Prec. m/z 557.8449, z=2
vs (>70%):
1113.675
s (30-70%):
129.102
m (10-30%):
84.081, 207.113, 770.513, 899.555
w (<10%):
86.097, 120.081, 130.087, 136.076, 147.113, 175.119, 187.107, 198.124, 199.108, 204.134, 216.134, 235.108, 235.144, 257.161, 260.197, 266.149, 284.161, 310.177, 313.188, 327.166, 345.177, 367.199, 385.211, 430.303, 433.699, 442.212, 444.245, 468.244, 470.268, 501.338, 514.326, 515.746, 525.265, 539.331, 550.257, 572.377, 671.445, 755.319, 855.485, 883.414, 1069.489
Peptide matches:
1. SKEVVAAGLIK (99%)
Mods: none
Molecular formula: C50H91N13O15
Theoretical neutral mass: 1113.6758 Da
Mass error: -0.5 ppm
Intensity explained: 44%
Bonds covered: 9 of 10
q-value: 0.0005
Species: Flavobacterium johnsoniae
Observed mass: 1113.675 Da
Fragment ions:
  84.08 Imm-K-17
  86.10 Imm-L/I
  129.10 y1-18
  130.09 y1-17
  147.11 y1
  198.12 b2-18
  199.11 b2-17
  216.13 b2
  260.20 y2
  313.19 int(AAGL)
  327.17 b3-18
  345.18 b3
  430.30 y4
  444.25 b4
  501.34 y5
  514.33 y10^2
  572.38 y6
  671.45 y7
  770.51 y8
  899.56 y9

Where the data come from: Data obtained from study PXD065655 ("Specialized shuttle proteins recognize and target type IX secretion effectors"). The sample originates from Flavobacterium johnsoniae. The sample: strain: CJ1827 (streptomycin-resistant derivative of ATCC 17061); material: cell lysate; medium: Casitone Yeast Extract (CYE); extract: anti-GFP co-immunoprecipitation after DSSO cross-linking. Digestion: trypsin. Spectra from Q Exactive Plus. Charge deconvolution was applied to those fragments whose charge was readable.